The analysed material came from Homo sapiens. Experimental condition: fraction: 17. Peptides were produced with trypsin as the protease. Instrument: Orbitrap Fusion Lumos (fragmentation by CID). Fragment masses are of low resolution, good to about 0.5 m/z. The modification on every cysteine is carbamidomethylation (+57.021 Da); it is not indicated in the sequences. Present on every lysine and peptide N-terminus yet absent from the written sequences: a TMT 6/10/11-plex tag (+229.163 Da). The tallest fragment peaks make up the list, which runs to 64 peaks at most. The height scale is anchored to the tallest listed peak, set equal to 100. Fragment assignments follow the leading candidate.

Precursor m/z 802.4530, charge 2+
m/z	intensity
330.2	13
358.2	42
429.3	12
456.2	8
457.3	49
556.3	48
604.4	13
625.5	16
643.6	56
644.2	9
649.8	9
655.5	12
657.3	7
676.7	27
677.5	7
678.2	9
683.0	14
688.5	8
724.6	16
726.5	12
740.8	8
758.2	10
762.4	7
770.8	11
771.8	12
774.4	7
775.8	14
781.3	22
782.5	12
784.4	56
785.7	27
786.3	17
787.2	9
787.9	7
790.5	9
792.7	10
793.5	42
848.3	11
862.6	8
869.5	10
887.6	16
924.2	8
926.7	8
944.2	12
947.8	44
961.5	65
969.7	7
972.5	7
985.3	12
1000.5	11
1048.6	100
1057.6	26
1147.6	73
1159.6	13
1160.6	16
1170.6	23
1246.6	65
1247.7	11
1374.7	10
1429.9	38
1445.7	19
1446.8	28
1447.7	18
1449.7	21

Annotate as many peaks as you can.
1048.6	y10
1147.6	y11
961.5	y9
1246.6	y12
643.6	b4
457.3	b2
556.3	b3
793.5	precursor-H2O++
358.2	b1
1429.9	b12
1057.6	b8
1170.6	b9
625.5	b4-H2O
887.6	b6
604.4	y6
330.2	a1
429.3	a2
1247.7	y12 iso1
1000.5	b7
869.5	b6-H2O
972.5	a7

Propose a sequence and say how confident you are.
QVVSPFLGISGDR (prob. 99%)

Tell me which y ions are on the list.
y6, y9, y10, y11 and y12.